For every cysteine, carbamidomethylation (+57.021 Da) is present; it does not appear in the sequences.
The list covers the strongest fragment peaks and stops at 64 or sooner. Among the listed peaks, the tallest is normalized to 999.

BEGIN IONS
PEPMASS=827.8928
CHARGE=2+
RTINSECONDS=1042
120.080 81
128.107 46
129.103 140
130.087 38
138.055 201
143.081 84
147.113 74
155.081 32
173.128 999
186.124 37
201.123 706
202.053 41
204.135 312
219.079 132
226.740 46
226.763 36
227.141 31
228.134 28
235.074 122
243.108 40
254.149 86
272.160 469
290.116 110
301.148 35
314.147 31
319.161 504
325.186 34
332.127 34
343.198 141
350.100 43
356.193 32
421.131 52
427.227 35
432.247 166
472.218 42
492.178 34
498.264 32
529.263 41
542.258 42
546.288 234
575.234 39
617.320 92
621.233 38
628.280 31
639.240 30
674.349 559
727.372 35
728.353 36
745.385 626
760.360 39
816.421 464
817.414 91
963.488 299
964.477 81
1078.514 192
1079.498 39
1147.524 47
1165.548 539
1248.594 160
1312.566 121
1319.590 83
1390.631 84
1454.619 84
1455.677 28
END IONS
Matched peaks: 147.11 is y1, 204.14 is y2, 319.16 is y3, 432.25 is y4, 546.29 is y5, 617.32 is y6, 674.35 is y7, 745.39 is y8, 816.42 is y9, 963.49 is y10, 1078.51 is y11, 1165.55 is y12, 201.12 is b2, 272.16 is b3, 343.20 is b4, 129.10 is y1-H2O, 130.09 is y1-NH3, 186.12 is y2-H2O, 301.15 is y3-H2O, 529.26 is y5-NH3, 727.37 is y8-H2O, 728.35 is y8-NH3, 254.15 is b3-H2O, 325.19 is b4-H2O, 472.22 is b5-H2O, 1319.59 is b14-NH3, 173.13 is a2, 143.08 is internal AA, 219.08 is internal AM(ox), 228.13 is internal NI, 235.07 is internal M(ox)S, 243.11 is internal GAN, 290.12 is internal AAM(ox), 314.15 is internal AGAN, 350.10 is internal M(ox)SD, 356.19 is internal GANI, 120.08 is immonium F
Rank 1: TVAAM(ox)SDFAAGANIDGK - 99%
Formula: C69H111N19O26S
Calculated mass: 1653.7668 Da
Precursor error: +2.5 ppm
Share of listed intensity explained: 83%
Protein's organism: Escherichia coli
Order taken from the database: T1-V2

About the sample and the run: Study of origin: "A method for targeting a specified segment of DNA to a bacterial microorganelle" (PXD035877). Source species: Escherichia coli. Sample conditions: strain: JW0336 (Keio collection, lacI deletion); material: affinity-purified Pdu microcompartments; treatment: L-arabinose induction; dose: 0.4% L-arabinose; time: 1 h induction; medium: M9 minimal medium with 0.2% glucose; extract: SDS-PAGE gel band tryptic digest; method: nanoLC C18, solariX XR FT-ICR, HCD MS/MS. Digestion of the proteins employed trypsin. The data were collected using HCD fragmentation.